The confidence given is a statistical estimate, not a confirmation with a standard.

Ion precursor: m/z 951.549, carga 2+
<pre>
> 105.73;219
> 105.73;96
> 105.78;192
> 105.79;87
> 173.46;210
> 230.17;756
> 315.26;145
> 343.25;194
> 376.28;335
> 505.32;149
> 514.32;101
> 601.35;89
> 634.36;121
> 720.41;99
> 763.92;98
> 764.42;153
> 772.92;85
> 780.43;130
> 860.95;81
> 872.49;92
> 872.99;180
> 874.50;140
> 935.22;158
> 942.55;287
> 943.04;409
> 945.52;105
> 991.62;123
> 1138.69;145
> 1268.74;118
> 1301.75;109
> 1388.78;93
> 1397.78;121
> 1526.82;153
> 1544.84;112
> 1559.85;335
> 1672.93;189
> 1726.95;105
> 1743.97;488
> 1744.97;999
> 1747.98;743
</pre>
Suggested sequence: (+229.16)-IGNSYFK(+229.16)EEK(+229.16)
Posterior probability: 99%
Elemental formula: C79[13C]12H143N16[15N]3O24
Calculated mass: 1901.0867 Da
Explained intensity: 49%
Bond coverage: 8 of 9
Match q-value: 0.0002
Protein's organism: Homo sapiens
Neutral mass: 1901.083 Da
Ion assignments: 230.17 whole tag, 943.04 p-NH3++, 376.28 y1, 1559.85 y9, 942.55 p-H2O++, 343.25 b1, 764.42 b5, 1526.82 b9, 505.32 y2, 315.26 a1, 1138.69 y5, 780.43 y9++, 991.62 y4, 634.36 y3, 1397.78 b8, 1268.74 b7, 1301.75 y6, 514.32 b3, 763.92 b9++, 1388.78 y7, 601.35 b4

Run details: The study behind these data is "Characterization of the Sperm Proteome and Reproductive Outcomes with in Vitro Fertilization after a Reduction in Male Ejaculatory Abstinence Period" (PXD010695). Origin (species): Homo sapiens. Sample details: material: sperm from semen; clinical group: normal. Digestion enzyme: trypsin. The mass spectrometer used was Orbitrap Fusion, with HCD as the fragmentation method.